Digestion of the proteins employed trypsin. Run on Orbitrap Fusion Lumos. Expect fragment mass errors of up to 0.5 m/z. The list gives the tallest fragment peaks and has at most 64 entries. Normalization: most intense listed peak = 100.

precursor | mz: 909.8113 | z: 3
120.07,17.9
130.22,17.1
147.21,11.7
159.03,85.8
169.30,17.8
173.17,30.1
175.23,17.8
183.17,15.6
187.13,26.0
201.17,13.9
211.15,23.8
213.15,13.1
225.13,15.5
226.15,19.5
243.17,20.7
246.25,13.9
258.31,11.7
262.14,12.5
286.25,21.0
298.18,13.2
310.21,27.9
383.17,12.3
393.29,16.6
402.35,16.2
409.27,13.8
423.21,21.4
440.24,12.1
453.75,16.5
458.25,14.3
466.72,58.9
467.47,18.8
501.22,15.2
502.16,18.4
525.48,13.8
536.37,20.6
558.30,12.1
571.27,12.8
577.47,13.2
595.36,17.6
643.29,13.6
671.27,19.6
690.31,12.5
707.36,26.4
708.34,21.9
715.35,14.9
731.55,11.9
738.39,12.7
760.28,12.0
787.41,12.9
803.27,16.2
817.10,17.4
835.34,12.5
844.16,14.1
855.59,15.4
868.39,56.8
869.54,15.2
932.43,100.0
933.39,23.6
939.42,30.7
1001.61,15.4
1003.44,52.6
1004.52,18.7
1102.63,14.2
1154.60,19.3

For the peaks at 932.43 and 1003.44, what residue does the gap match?
The gap equals 71.01 and corresponds to alanine (A), which has a residue mass of 71.04.

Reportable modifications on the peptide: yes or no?
Yes, report oxidation on M10 and oxidation on M23.

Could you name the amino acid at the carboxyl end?
R (arginine).

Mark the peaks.
159.03 [imm W], 173.17 [b2], 175.23 [y1], 246.25 [y2], 286.25 [b3], 383.17 [b4], 393.29 [y3], 466.72 [y8++], 595.36 [b6], 690.31 [y6-NH3], 707.36 [y6], 835.34 [y7], 932.43 [y8], 933.39 [y8 isotope], 1003.44 [y9], 1004.52 [y9 isotope], 1102.63 [y10]

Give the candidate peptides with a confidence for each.
#1 TAIPLVLLTM(ox)AIGEWVAPQGEQM(ox)AR	99%

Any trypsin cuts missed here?
Zero missed sites.

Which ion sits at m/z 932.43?
Peak m/z 932.43 -> y8: the last 8 residues (PQGEQMAR), charge 1+.

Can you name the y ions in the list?
y1, y2, y3, y6, y7, y8, y9 and y10.